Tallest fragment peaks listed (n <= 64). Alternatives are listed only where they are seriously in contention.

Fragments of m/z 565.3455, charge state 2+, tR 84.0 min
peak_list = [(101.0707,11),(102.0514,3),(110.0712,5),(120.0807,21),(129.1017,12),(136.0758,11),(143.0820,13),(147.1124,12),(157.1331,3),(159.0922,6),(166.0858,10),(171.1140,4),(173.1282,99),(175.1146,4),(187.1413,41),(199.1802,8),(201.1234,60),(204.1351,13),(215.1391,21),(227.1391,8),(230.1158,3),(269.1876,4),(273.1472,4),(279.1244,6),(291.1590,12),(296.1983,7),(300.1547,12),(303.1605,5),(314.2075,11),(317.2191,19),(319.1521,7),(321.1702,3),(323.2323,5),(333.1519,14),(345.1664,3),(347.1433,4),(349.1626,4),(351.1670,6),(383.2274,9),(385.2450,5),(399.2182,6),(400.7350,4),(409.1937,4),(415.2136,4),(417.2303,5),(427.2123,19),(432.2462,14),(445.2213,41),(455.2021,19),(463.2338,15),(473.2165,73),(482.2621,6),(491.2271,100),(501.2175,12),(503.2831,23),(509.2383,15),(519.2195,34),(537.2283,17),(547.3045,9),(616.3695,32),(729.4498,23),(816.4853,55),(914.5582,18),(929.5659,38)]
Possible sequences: {"SLLSLLADLGK": "99%"}
Modified residues: none; Elemental formula: C51H92N12O16; Calculated mass: 1128.6754 Da; Precursor error: +0.9 ppm; Explained intensity: 41%; Bonds covered: 9 of 10; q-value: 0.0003; Residues the ladder does not order: S1-L2
Fragment ions:
- 129.1017: y1-H2O
- 147.1124: y1
- 173.1282: a2
- 201.1234: b2
- 204.1351: y2
- 296.1983: b3-H2O
- 300.1547: internal LAD
- 314.2075: b3
- 317.2191: y3
- 383.2274: b4-H2O
- 385.2450: internal SLLA
- 415.2136: y4-NH3
- 432.2462: y4
- 503.2831: y5
- 616.3695: y6
- 729.4498: y7
- 816.4853: y8
- 929.5659: y9

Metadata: The protease used was trypsin.